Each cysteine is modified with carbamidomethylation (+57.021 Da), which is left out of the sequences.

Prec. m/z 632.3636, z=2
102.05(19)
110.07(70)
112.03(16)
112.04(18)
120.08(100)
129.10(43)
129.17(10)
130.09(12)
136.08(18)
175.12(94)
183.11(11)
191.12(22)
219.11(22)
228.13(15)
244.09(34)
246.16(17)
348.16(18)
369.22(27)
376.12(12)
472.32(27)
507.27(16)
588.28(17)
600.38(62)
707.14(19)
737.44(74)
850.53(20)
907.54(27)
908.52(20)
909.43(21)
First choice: INEGLHQALLR, secure, 99%
Theoretical neutral mass: 1262.7095 Da | Matched intensity: 53% | Cleavages seen: 7 of 10 | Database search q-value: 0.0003 | Protein match: Hexokinase (TPE_0072, S5ZRE2) | Measured neutral mass: 1262.713 Da | Residues the ladder does not order: I1-N2, A8-L10
Labelled peaks: 102.05 -> Imm-E; 110.07 -> Imm-H; 175.12 -> y1; 228.13 -> b2; 244.09 -> internal NE; 369.22 -> y6^2; 472.32 -> y4; 600.38 -> y5; 737.44 -> y6; 850.53 -> y7; 907.54 -> y8

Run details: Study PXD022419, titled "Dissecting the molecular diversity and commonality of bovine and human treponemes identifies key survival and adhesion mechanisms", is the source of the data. Recorded for this sample: organism: Treponema pedis; material: cell pellet. Proteolysis: trypsin. These spectra were measured on Q Exactive.